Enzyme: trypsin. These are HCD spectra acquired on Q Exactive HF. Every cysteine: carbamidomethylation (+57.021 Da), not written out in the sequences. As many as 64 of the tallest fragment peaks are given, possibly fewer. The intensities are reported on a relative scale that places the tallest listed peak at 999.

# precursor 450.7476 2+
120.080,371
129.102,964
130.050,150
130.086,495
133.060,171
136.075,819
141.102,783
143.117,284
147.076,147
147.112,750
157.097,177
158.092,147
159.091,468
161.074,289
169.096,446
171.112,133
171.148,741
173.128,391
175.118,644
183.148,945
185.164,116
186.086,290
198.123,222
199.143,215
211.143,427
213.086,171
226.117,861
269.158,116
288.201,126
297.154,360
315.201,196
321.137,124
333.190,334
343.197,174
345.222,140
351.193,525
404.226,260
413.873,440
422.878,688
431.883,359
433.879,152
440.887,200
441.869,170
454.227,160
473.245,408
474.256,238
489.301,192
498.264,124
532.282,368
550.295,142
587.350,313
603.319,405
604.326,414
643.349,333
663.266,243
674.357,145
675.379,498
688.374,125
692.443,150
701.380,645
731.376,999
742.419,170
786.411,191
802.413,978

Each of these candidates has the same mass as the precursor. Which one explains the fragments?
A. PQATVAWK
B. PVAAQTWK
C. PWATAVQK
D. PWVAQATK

A fits best. Matched ions (b and y): 6 for A, 2 for B, 1 for C and 1 for D.

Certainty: 98%
Labelled peaks:
129.10  y1-H2O
226.12  b2
147.11  y1
675.38  y6
130.09  y1-NH3
159.09  immonium W
297.15  b3
333.19  y2
404.23  y3
198.12  a2
786.41  y7-NH3
343.20  internal ATVA
550.30  b6-H2O
269.16  a3